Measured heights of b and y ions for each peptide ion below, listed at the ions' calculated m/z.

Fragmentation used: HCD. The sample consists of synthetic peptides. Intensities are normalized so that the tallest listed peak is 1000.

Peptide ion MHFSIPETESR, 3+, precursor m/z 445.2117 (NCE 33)
(175.119 154) = y(1)
(246.624 31) = y(4)(2+)
(262.151 554) = y(2)
(269.107 846) = b(2)
(359.672 461) = y(6)(2+)
(391.194 215) = y(3)
(416.175 461) = b(3)
(492.241 1000) = y(4)
(503.207 354) = b(4)
(601.794 15) = y(10)(2+)
(616.291 169) = b(5)
(621.284 646) = y(5)
(713.344 31) = b(6)
(718.337 400) = y(6)

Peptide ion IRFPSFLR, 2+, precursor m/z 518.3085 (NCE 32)
(175.119 890) = y(1)
(270.192 360) = b(2)
(288.203 40) = y(2)
(301.176 20) = b(5)(2+)
(310.182 70) = y(5)(2+)
(374.711 30) = b(6)(2+)
(383.716 110) = y(6)(2+)
(417.261 150) = b(3)
(431.253 30) = b(7)(2+)
(435.271 30) = y(3)
(461.767 160) = y(7)(2+)
(522.303 90) = y(4)
(601.346 170) = b(5)
(619.356 790) = y(5)
(748.414 590) = b(6)
(766.425 1000) = y(6)
(861.498 390) = b(7)

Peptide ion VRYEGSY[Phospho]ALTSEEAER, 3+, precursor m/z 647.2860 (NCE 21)
(175.119 60) = y(1)
(304.162 70) = y(2)
(360.662 30) = y(6)(2+)
(375.199 70) = y(3)
(411.185 270) = y(7)(2+)
(467.727 160) = y(8)(2+)
(503.246 90) = y(9)(2+)
(503.705 600) = b(8)(2+)
(560.247 520) = b(9)(2+)
(610.771 590) = b(10)(2+)
(633.284 390) = y(5)
(654.287 30) = b(11)(2+)
(718.808 40) = b(12)(2+)
(720.316 970) = y(6)
(783.330 30) = b(13)(2+)
(818.848 30) = b(14)(2+)
(821.364 1000) = y(7)
(934.448 270) = y(8)
(935.366 110) = b(7)
(1005.485 90) = y(9)
(1006.403 560) = b(8)
(1119.487 210) = b(9)

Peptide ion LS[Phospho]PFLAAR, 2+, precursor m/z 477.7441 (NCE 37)
(175.119 270) = y(1)
(246.156 90) = y(2)
(281.090 60) = b(2)
(317.193 400) = y(3)
(337.703 80) = y(6)(2+)
(430.277 750) = y(4)
(577.346 1000) = y(5)
(674.398 460) = y(6)

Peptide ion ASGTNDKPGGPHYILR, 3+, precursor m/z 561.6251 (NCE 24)
(159.076 296) = b(2)
(175.119 56) = y(1)
(216.098 14) = b(3)
(288.203 14) = y(2)
(317.146 99) = b(4)
(399.735 99) = y(6)(2+)
(401.287 56) = y(3)
(428.245 42) = y(7)(2+)
(431.188 28) = b(5)
(456.756 28) = y(8)(2+)
(505.283 352) = y(9)(2+)
(546.215 85) = b(6)
(560.263 141) = b(12)(2+)
(564.350 183) = y(4)
(569.330 479) = y(10)(2+)
(626.844 268) = y(11)(2+)
(641.794 28) = b(13)(2+)
(674.310 28) = b(7)
(683.865 591) = y(12)(2+)
(698.336 14) = b(14)(2+)
(701.409 42) = y(5)
(734.389 225) = y(13)(2+)
(754.878 70) = b(15)(2+)
(762.900 1000) = y(14)(2+)
(806.416 240) = y(15)(2+)
(885.406 42) = b(10)
(912.505 28) = y(8)
(1009.558 155) = y(9)